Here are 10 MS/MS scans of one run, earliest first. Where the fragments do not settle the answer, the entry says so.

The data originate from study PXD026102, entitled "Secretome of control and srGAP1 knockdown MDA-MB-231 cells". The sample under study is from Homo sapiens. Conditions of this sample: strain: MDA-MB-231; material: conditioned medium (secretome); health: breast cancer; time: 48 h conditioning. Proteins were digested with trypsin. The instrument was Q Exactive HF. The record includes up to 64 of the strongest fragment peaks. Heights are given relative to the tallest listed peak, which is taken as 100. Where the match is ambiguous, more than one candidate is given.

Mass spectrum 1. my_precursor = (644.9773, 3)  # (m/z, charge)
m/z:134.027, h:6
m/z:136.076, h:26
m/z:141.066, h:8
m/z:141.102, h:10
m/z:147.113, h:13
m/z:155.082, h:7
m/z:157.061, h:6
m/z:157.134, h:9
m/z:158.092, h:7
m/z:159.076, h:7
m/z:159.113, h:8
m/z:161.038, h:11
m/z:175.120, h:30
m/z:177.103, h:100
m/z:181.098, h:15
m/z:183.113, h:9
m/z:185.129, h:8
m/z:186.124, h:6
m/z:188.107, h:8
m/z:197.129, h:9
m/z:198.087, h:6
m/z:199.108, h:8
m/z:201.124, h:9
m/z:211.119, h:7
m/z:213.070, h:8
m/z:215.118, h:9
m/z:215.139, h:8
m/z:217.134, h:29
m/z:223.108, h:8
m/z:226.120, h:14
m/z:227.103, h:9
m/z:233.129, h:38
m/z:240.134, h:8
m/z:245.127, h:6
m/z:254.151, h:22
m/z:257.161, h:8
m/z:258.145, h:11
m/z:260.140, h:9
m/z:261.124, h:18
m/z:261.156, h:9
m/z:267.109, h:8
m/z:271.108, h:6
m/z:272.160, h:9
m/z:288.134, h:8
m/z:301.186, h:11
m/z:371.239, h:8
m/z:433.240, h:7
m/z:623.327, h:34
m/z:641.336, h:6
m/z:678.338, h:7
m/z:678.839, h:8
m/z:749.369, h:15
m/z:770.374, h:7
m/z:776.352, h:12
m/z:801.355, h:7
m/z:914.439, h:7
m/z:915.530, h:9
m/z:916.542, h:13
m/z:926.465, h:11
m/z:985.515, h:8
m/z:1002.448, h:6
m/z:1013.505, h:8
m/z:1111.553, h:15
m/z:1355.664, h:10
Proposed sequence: no peptide assigned
Observed mass: 1931.910 Da

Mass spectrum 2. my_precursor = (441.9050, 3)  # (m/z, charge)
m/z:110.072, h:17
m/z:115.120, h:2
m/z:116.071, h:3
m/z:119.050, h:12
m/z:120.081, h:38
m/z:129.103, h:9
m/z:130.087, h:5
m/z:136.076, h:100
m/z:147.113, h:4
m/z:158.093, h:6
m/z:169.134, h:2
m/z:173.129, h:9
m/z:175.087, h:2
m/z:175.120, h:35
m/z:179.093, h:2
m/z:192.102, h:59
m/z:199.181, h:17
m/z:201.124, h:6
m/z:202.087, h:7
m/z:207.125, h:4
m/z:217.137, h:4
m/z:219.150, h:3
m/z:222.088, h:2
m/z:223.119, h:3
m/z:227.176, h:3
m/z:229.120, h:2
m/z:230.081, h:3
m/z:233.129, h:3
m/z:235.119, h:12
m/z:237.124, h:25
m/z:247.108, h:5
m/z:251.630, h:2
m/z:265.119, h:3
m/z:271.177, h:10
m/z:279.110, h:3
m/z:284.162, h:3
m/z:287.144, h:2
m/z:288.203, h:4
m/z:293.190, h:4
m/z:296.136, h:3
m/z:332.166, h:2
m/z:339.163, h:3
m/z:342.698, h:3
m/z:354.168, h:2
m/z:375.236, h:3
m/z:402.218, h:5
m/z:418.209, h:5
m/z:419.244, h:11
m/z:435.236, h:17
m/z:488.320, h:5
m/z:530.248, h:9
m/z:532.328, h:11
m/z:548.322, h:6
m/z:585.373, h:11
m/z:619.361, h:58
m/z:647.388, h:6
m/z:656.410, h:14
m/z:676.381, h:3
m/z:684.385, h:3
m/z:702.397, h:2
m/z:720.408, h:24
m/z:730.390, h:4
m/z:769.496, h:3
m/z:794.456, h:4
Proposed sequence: TH[Carbamidomethyl]PHFVIPYR [60%]; or [Carbamidomethyl]-THPHFVIPYR [5%]; or other [35%]
The fragments leave the site open.
Observed mass: 1322.693 Da
Explained peaks (first sequence): 110.072 is imm(H), 120.081 is imm(F), 136.076 is imm(Y), 158.093 is y1-NH3, 175.120 is y1, 296.136 is b2, 339.163 is b5²⁺, 418.209 is y3-NH3, 435.236 is y3, 530.248 is b4, 548.322 is y4, 647.388 is y5, 794.456 is y6

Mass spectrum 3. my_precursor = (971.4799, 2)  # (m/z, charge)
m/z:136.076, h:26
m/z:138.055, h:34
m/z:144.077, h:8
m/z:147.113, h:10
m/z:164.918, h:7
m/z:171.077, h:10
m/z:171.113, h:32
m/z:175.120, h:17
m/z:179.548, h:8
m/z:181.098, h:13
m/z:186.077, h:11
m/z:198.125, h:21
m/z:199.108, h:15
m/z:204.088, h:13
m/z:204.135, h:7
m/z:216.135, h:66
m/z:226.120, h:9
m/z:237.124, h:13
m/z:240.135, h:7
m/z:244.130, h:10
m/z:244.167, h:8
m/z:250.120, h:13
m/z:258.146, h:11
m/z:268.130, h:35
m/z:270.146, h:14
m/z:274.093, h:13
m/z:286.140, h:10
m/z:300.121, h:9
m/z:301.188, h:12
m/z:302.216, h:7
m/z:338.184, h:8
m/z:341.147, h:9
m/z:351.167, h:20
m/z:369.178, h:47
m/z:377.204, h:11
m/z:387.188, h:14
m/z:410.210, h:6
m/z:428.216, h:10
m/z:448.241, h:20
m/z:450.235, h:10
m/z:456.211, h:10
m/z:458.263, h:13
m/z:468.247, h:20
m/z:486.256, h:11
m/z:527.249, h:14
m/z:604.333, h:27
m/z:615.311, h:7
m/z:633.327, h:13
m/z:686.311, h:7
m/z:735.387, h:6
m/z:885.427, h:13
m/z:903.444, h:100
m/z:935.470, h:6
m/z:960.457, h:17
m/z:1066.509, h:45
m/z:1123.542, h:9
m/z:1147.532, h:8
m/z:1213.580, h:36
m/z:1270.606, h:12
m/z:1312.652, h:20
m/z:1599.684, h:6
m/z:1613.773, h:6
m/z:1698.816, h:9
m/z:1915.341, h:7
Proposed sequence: no confident match
Observed mass: 1940.945 Da

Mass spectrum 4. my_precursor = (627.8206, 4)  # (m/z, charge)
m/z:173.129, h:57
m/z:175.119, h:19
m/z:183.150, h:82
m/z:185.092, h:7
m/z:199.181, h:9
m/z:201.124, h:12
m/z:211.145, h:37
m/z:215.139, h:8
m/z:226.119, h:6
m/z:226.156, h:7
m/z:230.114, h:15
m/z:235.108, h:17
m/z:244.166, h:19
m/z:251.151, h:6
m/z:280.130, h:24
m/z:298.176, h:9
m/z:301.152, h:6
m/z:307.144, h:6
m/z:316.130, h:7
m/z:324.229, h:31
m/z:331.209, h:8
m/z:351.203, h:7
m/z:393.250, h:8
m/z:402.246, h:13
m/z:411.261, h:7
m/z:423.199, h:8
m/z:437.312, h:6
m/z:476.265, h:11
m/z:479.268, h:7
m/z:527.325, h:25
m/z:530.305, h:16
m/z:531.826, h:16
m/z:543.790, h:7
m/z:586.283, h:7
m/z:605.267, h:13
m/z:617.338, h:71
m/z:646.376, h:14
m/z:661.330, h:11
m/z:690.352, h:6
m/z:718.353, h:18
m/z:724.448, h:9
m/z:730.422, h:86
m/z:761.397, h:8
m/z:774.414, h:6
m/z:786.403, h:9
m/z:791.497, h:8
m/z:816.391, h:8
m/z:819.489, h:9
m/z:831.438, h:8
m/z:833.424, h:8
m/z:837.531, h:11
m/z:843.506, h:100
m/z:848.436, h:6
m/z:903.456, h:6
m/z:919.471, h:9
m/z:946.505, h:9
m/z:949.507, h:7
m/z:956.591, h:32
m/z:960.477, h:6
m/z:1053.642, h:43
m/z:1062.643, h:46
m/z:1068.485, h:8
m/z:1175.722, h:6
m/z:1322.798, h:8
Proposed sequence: no peptide assigned
Observed mass: 2507.253 Da

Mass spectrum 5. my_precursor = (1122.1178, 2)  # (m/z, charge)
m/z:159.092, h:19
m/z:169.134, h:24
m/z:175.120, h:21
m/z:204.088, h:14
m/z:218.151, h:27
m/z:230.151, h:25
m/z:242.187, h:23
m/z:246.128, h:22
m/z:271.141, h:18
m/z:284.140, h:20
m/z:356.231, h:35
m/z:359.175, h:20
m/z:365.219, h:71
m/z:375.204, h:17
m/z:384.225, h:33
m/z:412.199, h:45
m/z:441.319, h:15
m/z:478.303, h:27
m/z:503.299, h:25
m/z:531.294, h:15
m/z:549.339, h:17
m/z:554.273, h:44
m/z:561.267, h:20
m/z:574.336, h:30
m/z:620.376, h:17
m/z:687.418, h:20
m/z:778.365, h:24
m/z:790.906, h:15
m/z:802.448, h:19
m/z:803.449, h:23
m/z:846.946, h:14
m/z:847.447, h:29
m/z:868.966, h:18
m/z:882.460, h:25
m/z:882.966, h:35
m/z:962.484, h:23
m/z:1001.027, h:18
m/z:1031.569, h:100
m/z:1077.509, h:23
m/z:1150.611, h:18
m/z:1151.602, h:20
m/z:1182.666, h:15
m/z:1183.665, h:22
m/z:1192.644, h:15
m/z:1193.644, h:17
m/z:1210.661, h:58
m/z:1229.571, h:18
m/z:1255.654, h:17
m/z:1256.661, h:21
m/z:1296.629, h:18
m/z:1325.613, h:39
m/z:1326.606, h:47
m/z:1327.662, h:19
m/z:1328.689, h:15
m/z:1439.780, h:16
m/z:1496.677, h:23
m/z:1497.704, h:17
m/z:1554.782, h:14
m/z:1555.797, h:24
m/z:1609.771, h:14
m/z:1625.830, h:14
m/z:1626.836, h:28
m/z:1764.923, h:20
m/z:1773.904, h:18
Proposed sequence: IKGGLFADIASHPWQAAIFAK isolated at M+2 [99%]
Theoretical neutral mass: 2240.2106 Da
Matched intensity: 57%
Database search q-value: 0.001
From protein: Tissue-type plasminogen activator (PLAT, P00750)
Species: Homo sapiens
Observed mass: 2242.221 Da (M+2 peak)
Residues whose order the peaks leave open: I1-K2, L5-F6, I9-A10, S11-H12, P13-Q15, A20-K21
Explained peaks: 159.092 is imm(W), 218.151 is y2, 242.187 is b2, 271.141 is int(QAA), 356.231 is b4, 365.219 is y3, 375.204 is int(GGLF), 384.225 is int(QAAI), 412.199 is int(PWQ), 478.303 is y4, 549.339 is y5, 554.273 is int(PWQAA), 620.376 is y6, 687.418 is b7, 802.448 is b8, 803.449 is b8+i, 846.946 is b16²⁺, 847.447 is b16²⁺+i, 882.460 is b17²⁺, 882.966 is b17²⁺+i, 1031.569 is y9, 1151.602 is y10-NH3, 1182.666 is a12, 1183.665 is a12+i, 1192.644 is b12-H2O, 1193.644 is b12-NH3, 1210.661 is b12, 1255.654 is y11, 1256.661 is y11+i, 1439.780 is y13, 1625.830 is y15, 1626.836 is y15+i

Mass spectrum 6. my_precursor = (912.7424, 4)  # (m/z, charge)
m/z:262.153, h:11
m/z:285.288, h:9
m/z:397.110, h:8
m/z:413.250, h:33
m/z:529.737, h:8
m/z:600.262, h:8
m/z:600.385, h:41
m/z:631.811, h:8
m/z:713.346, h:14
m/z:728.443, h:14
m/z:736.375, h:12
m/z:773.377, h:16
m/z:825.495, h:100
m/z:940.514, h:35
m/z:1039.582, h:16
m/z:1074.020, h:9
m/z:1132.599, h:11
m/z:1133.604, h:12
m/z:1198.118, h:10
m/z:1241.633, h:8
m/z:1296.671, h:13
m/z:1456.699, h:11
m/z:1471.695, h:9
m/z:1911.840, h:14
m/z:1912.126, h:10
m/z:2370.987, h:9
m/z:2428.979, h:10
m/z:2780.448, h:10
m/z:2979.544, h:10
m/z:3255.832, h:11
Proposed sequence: AAAEEQIKVLEVTEEFGVHLAELTVDPQGALAIR isolated at M+1 [60%]; or other [40%]
Observed mass: 3646.940 Da (M+1 peak)
Explained peaks: 413.250 is y8²⁺, 600.262 is b6, 600.385 is y6, 713.346 is b7, 728.443 is y7, 825.495 is y8, 940.514 is b9, 1039.582 is y10

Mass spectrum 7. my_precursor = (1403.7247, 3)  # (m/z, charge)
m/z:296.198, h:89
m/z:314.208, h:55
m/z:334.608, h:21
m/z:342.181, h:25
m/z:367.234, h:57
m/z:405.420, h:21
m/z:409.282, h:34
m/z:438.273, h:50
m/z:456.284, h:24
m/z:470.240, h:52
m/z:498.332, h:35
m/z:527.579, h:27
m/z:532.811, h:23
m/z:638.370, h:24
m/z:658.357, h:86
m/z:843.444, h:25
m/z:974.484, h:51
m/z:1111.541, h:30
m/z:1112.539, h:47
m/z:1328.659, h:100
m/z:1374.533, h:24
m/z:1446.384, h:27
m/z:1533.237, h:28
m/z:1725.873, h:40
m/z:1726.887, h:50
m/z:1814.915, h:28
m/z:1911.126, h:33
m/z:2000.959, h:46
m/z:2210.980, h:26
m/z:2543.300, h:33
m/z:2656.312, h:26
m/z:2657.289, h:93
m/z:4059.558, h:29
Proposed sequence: ILSLLAASGPTWDQVPPFQWSTSPFSGLLHMGQPDLWK isolated at M+1 [60%]; or other [40%]
Observed mass: 4208.152 Da (M+1 peak)
Explained peaks: 296.198 is b3-H2O, 314.208 is b3, 342.181 is int(PPF), 409.282 is b4-H2O, 470.240 is int(PPFQ), 658.357 is y5, 843.444 is y7, 974.484 is y8, 1111.541 is y9, 1112.539 is y9+i, 1328.659 is y23²⁺, 1725.873 is y15, 1726.887 is y15+i, 2656.312 is y23

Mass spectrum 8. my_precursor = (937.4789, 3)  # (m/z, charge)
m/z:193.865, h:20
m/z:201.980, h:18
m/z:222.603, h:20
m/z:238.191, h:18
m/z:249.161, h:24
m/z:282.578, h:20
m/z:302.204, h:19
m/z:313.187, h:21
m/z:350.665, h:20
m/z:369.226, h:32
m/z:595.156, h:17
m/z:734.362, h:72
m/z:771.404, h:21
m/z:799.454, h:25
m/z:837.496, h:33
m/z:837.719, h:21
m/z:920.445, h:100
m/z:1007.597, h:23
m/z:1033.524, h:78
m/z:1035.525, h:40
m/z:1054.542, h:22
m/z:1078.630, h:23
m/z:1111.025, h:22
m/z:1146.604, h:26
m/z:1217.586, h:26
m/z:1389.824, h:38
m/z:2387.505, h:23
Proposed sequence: KTTFFGGNSISMIDYLIWPWFER isolated at M+2 [55%]; or other [45%]
Observed mass: 2809.415 Da (M+2 peak)
Explained peaks: 313.187 is b3-H2O, 734.362 is y5, 920.445 is y6, 1033.524 is y7, 1035.525 is y16²⁺, 1146.604 is y8

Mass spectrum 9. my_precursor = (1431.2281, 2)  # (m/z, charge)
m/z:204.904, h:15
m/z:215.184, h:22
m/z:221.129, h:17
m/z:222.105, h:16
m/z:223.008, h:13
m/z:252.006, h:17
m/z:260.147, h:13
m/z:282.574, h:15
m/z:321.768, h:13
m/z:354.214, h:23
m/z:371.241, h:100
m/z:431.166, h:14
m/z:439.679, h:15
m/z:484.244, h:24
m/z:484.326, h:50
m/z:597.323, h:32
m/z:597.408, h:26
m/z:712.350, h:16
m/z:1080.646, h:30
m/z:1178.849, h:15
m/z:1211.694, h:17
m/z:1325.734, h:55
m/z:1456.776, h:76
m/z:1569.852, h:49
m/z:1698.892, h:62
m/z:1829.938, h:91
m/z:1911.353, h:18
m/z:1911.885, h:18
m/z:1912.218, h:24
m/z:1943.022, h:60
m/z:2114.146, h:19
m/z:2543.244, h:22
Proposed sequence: ATFDPDTGLLMEIMNMNQQLLLPVR isolated at M+1 [90%]
Theoretical neutral mass: 2859.4333 Da
Matched intensity: 67%
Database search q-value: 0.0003
From protein: Lysosomal alpha-mannosidase (MAN2B1, O00754)
Species: Homo sapiens
Observed mass: 2860.442 Da (M+1 peak)
Residues whose order the peaks leave open: A1-L9, N17-L20, P23-R25
Explained peaks: 354.214 is y3-NH3, 371.241 is y3, 484.326 is y4, 597.323 is int(PDTGLL), 597.408 is y5, 1080.646 is y9, 1211.694 is y10, 1325.734 is y11, 1456.776 is y12, 1569.852 is y13, 1698.892 is y14, 1829.938 is y15, 1943.022 is y16

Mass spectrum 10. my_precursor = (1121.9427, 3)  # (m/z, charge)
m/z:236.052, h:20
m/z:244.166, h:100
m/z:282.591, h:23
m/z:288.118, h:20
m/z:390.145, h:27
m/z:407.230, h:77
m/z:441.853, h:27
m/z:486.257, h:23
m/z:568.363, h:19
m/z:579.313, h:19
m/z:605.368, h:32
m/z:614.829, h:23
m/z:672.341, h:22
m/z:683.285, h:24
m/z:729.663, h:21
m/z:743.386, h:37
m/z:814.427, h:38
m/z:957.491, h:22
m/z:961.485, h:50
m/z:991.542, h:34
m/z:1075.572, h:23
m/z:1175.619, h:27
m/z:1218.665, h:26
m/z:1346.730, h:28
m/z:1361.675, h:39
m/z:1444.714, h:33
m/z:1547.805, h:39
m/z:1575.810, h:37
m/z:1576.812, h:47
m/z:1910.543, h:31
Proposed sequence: RIC[Carbamidomethyl]LAEAFLTADTILNTLQNISEGLVVYPK isolated at M+1 [80%]; or RIC[Carbamidomethyl]LAEAFLTADTILN[Deamidated]TLQNISEGLVVYPK [5%]
Deamidation and a 13C precursor both add about 1 Da.
From protein: Adenylosuccinate lyase (ADSL, P30566)
Species: Homo sapiens
Observed mass: 3362.806 Da (M+1 peak)
Explained peaks (first sequence): 244.166 is y2, 288.118 is int(TAD), 407.230 is y3, 579.313 is b10-H2O²⁺, 605.368 is y5, 614.829 is b11-H2O²⁺, 672.341 is b12-H2O²⁺, 743.386 is b6, 814.427 is b7, 961.485 is b8, 991.542 is y9, 1175.619 is b10, 1218.665 is y11, 1346.730 is y12, 1361.675 is b12, 1444.714 is b13-H2O, 1575.810 is b14, 1576.812 is b14+i